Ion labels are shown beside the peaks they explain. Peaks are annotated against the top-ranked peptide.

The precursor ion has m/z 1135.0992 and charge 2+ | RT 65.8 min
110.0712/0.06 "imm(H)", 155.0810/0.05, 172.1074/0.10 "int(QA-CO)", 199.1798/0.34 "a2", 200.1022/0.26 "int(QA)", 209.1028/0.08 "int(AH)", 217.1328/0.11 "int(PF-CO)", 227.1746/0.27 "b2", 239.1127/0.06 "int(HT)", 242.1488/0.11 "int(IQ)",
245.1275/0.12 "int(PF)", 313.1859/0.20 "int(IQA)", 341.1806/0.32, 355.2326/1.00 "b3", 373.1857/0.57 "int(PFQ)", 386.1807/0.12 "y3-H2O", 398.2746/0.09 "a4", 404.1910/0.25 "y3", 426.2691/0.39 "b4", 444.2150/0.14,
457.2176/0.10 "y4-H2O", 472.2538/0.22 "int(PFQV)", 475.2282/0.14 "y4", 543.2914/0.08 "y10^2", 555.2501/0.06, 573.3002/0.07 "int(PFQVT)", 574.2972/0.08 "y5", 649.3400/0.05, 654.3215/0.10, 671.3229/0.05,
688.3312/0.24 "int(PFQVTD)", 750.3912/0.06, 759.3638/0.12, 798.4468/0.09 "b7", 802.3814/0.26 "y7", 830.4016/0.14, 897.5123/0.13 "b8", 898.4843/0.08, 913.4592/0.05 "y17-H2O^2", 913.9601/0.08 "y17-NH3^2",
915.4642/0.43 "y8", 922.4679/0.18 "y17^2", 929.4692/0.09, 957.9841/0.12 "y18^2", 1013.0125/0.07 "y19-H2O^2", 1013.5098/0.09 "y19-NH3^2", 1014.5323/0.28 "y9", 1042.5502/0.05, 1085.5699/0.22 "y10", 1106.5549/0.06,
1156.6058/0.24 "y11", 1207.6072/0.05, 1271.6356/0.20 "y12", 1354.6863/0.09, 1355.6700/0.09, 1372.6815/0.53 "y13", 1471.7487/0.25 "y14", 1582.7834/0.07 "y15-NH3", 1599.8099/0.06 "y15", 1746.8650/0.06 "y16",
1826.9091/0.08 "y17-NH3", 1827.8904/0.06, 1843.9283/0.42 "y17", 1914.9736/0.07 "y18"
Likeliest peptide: LIQAPFQVTDAAVLNNVAHTF
Confidence in the match: near certain
Elemental formula: C104H161N27O30
Error: -2.8 ppm
Protein match: Glucocorticoid modulatory element-binding protein 1 (GMEB1, Q9Y692)
Location: 291-311
Taxon: Homo sapiens

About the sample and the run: Organism: Homo sapiens. The peptide ions were fragmented by HCD.